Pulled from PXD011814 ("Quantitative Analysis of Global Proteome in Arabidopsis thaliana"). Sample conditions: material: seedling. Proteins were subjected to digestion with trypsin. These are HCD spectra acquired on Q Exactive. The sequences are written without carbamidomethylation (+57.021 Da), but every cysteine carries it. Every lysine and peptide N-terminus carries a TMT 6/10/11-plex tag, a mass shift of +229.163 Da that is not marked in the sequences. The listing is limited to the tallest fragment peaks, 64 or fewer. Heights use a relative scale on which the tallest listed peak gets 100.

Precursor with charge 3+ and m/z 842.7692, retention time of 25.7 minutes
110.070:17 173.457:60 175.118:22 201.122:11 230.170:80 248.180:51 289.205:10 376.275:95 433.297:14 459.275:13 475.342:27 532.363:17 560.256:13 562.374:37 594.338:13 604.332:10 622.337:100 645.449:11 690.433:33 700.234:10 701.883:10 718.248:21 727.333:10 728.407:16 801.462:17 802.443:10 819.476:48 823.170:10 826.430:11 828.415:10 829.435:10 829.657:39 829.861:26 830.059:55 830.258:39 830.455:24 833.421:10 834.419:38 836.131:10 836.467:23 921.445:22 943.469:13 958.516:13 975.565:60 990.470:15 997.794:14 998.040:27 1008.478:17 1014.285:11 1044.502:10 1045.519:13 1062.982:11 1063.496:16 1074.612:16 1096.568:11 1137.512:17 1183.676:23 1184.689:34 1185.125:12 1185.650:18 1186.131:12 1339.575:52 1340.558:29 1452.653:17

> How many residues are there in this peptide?
19 amino acid residues.

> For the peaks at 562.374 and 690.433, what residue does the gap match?
A gap of 128.059 fits glutamine (Q), residue mass 128.059.

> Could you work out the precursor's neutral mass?
2525.286 Da = 3 × (m/z − 1.00728).

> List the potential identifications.
QTYPDSSESDLVGVEQSVK
Match confidence: very high, 99%
Other possibilities: none found

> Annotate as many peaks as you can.
376.275 = y1, 475.342 = y2, 562.374 = y3, 690.433 = y4, 819.476 = y5, 975.565 = y7, 459.275 = b2, 622.337 = b3, 834.419 = b5, 921.445 = b6, 1008.478 = b7, 1137.512 = b8, 1339.575 = b10, 1452.653 = b11, 801.462 = y5-H2O, 802.443 = y5-NH3, 604.332 = b3-H2O, 990.470 = b7-H2O, 594.338 = a3, 230.170 = cleaved tag

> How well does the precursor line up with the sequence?
-1.8 ppm, based on a calculated m/z of 842.7707.

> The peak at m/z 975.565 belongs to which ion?
It is y7 at m/z 975.565: the last 7 residues (GVEQSVK), charge 1+.